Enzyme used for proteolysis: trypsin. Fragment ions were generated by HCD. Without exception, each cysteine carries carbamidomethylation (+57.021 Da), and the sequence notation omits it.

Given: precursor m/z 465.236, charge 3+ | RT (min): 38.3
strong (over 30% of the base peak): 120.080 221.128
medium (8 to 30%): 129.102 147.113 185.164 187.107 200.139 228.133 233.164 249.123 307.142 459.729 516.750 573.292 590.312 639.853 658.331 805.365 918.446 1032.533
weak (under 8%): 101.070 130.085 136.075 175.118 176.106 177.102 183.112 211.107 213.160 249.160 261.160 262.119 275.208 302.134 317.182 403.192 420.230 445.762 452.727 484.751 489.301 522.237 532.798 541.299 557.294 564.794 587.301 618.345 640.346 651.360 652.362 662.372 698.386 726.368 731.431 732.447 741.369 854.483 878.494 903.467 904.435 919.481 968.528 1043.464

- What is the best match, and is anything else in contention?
  TFINLM(+15.99)THICK (0.99)

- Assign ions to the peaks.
  147.11 y1, 307.14 y2, 420.23 y3, 658.33 y5, 805.37 y6, 403.19 y6++, 918.45 y7, 459.73 y7++, 516.75 y8++, 573.29 y9++, 249.12 b2, 129.10 y1-H2O, 130.09 y1-NH3, 741.37 y6-CH4SO, 484.75 y8-CH4SO++, 221.13 a2, 200.14 IN-CO internal, 228.13 IN internal, 233.16 FI-CO internal, 261.16 FI internal, 120.08 F immonium

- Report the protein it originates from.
  V-type proton ATPase subunit H (ATP6V1H, Q9UI12), residues 76 to 86.

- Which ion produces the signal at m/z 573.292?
  It is y9++ at m/z 573.292: the last 9 residues (INLMTHICK), charge 2+.

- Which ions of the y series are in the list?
  y1, y2, y3, y5, y6, y7, y8 and y9.

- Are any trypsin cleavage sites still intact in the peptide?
  None present.